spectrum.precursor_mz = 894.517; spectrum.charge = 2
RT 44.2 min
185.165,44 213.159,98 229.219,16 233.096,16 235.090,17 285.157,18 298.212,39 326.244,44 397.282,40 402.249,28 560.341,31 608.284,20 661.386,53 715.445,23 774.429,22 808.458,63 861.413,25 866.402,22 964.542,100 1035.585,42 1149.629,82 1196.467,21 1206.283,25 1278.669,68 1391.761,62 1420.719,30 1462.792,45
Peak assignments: 560.34 is y6; 661.39 is y7; 808.46 is y8; 964.54 is y10; 1035.59 is y11; 1149.63 is y12; 1278.67 is y13; 1391.76 is y14; 1462.79 is y15; 213.16 is b2; 326.24 is b3; 397.28 is b4; 185.17 is a2; 298.21 is int. LLA
Hits:
- VLLALENAGVFTSGGLVK	0.99
Molecular formula: C82H138N20O24 | Monoisotopic mass: 1787.0193 Da | Explained intensity: 74% | Neutral mass: 1787.019 Da

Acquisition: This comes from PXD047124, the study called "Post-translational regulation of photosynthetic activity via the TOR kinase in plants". Species sampled: Nicotiana benthamiana. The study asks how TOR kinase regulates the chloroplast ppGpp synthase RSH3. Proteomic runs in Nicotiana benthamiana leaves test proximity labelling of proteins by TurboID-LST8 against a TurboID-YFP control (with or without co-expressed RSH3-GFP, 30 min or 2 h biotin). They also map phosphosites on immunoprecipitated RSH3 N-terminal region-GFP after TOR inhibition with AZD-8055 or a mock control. Sample conditions: material: leaf; treatment: biotin labelling; extract: streptavidin enrichment of biotinylated proteins. Protease: trypsin. Mass spectrometer Q Exactive, fragmentation HCD.